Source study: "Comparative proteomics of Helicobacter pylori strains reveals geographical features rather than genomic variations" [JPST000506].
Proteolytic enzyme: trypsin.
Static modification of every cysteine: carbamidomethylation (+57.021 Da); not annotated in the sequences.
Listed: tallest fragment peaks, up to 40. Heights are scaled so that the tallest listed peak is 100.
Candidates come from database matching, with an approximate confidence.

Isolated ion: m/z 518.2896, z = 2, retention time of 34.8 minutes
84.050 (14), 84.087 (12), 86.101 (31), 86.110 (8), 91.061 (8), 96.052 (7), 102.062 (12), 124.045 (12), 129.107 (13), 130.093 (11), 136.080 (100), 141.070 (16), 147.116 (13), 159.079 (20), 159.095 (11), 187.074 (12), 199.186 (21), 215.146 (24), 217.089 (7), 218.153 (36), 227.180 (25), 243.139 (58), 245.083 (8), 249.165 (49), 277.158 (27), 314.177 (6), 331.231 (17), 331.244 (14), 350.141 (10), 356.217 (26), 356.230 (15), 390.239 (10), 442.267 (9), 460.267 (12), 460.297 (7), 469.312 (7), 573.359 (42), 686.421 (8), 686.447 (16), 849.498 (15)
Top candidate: GEYIIEIAK
Confidence in the match: 0.99
Other possibilities: n/a
Modified residues: none
Molecular formula: C48H78N10O15
Monoisotopic mass: 1034.5648 Da
Error: -0.2 ppm
Intensity explained: 32%
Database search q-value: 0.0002
Protein's organism: Helicobacter pylori
Peak identities:
84.050 14 unassigned
84.087 12 unassigned
86.101 31 unassigned
86.110 8 unassigned
91.061 8 unassigned
96.052 7 unassigned
102.062 12 unassigned
124.045 12 unassigned
129.107 13 unassigned
130.093 11 unassigned
136.080 100 unassigned
141.070 16 unassigned
147.116 13 y1
159.079 20 a2
159.095 11 unassigned
187.074 12 b2
199.186 21 unassigned
215.146 24 unassigned
217.089 7 unassigned
218.153 36 y2
227.180 25 unassigned
243.139 58 unassigned
245.083 8 unassigned
249.165 49 unassigned
277.158 27 unassigned
314.177 6 internal EIA
331.231 17 y3
331.244 14 unassigned
350.141 10 b3
356.217 26 internal IIE
356.230 15 unassigned
390.239 10 internal YII
442.267 9 y4-H2O
460.267 12 y4
460.297 7 unassigned
469.312 7 unassigned
573.359 42 y5
686.421 8 unassigned
686.447 16 y6
849.498 15 y7